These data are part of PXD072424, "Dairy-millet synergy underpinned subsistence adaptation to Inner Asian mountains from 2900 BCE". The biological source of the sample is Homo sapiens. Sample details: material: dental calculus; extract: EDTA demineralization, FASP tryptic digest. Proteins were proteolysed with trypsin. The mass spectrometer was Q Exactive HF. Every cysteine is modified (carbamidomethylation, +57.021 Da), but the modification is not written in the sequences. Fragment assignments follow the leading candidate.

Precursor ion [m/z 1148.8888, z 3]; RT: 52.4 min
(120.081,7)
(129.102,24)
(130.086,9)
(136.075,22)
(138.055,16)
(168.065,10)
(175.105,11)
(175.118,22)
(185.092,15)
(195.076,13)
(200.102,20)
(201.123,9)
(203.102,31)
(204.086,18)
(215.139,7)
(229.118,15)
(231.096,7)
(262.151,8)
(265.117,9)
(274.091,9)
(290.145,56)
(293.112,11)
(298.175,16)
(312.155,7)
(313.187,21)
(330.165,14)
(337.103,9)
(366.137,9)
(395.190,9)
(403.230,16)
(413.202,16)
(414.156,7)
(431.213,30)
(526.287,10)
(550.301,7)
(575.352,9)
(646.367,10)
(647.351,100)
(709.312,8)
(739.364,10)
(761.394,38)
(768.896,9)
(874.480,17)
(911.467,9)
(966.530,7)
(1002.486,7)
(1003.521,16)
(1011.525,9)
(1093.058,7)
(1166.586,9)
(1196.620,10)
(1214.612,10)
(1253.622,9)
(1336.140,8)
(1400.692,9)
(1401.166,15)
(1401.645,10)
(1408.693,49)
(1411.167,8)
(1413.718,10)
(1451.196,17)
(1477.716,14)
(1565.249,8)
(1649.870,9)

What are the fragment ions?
{"y12": 1408.69, "b2": 203.10, "b4": 431.21, "y1": 175.12, "imm Y": 136.08, "y25^2": 1451.20, "b3-H2O": 298.18, "b4-H2O": 413.20, "b2-H2O": 185.09, "int. TID": 330.17, "a2": 175.11, "y10": 1196.62, "b5-H2O": 526.29, "y14": 1649.87, "y16^2": 911.47, "y13^2": 768.90, "y18^2": 1011.53, "y5": 575.35, "y23^2": 1336.14, "y27^2": 1565.25, "y2": 262.15, "int. TID-H2O": 312.16, "y8": 966.53, "y19^2": 1093.06}

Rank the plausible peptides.
  TTIDLTEDENQYSIGN(deam)LKPDTEYEVSLISR (95%)

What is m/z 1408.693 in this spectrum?
The annotation at m/z 1408.693 is y12, which stands for the last 12 residues (PDTEYEVSLISR), charge 1+.

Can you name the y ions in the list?
y1, y2, y5, y8, y10, y12, y13, y14, y16, y18, y19, y23, y25 and y27.